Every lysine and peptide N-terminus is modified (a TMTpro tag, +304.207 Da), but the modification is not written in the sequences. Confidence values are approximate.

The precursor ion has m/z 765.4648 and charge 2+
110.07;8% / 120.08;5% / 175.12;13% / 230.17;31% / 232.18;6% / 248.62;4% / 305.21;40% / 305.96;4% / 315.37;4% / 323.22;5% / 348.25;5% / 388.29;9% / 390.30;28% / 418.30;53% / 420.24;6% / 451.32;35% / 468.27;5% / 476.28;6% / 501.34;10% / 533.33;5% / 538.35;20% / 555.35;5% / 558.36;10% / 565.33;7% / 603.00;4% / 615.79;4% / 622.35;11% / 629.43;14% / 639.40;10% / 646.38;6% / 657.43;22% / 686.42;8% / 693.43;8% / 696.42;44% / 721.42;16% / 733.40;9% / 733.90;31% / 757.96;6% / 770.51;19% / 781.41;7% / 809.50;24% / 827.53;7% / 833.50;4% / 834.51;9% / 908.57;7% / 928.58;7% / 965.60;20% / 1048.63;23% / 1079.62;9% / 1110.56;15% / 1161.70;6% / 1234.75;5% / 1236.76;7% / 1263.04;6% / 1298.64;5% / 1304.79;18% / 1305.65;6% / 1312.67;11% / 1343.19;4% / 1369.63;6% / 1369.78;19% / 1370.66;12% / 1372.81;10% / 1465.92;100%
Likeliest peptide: LM[+15.9949]GVLGTSK
Confidence: 99%
Modified residues: oxidation on M2
Elemental formula: C55[13C]14H122N12[15N]4O19S
Calculated monoisotopic mass: 1528.9144 Da
Precursor error: +0.4 ppm
Explained intensity: 49%
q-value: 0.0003
Taxon: Mus musculus
Residues whose order the peaks leave open: none
Explained peaks: b1 418.30, y4 696.42, cleaved tag 305.21, y1 451.32, a1 390.30, y5 809.50, y8-64 1048.63, b4-64 657.43, y7 965.60, y2 538.35, b5-64 770.51, b4 721.42, b3 622.35, b3-64 558.36, y3 639.40, b2-64 501.34, b5 834.51, b8 1079.62, a4 693.43, b2 565.33, y6 908.57, b6-64 827.53, b7-64 928.58

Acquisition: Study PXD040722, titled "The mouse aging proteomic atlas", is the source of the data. This sample is of Mus musculus origin. Recorded for this sample: strain: C57BL/6J; genotype: wild type; mixed in run: ages 6, 15, 24 and 30 months. Cleaved with trypsin. Which instrument? Orbitrap Fusion Lumos.